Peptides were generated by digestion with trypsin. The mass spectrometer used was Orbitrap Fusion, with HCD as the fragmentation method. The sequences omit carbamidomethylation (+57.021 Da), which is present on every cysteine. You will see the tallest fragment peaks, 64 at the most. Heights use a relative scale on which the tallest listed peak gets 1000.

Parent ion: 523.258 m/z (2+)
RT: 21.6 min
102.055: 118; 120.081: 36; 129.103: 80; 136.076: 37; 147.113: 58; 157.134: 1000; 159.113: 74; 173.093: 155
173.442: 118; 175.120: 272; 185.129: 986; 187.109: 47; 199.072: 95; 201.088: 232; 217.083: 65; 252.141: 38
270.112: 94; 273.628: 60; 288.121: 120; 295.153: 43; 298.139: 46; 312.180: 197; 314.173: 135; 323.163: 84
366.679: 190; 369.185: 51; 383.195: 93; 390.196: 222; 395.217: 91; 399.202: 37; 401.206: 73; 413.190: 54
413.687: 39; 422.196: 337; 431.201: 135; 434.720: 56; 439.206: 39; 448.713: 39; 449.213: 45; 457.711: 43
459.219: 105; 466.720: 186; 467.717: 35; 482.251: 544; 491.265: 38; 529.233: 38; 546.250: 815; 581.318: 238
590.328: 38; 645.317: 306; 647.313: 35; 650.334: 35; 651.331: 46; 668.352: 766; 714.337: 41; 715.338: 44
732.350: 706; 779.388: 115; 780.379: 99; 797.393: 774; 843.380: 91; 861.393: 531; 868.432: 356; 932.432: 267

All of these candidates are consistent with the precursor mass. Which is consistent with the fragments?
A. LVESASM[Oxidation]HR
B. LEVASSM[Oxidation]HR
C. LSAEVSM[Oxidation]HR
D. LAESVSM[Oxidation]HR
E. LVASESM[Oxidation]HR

LAESVSM[Oxidation]HR, candidate D.

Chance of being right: 99%
Peak labels:
102.055 immonium E
157.134 a2
159.113 int SV-CO
173.093 int AE-CO
175.120 y1
185.129 b2
187.109 int SV
199.072 int ES-H2O
201.088 int AE
217.083 int ES
270.112 int AES-H2O
273.628 y4++
288.121 int AES
295.153 y2-NH3
312.180 y2
314.173 b3
323.163 y5++
366.679 y6++
383.195 b4-H2O
395.217 y3-CH4SO
399.202 y7-CH4SO++
401.206 b4
422.196 y7-H2O++
431.201 y7++
434.720 y8-CH4SO++
457.711 y8-H2O++
459.219 y3
466.720 y8++
482.251 y4-CH4SO
491.265 parent-CH4SO++
546.250 y4
581.318 y5-CH4SO
645.317 y5
668.352 y6-CH4SO
714.337 y6-H2O
732.350 y6
797.393 y7-CH4SO
843.380 y7-H2O
861.393 y7
868.432 y8-CH4SO
932.432 y8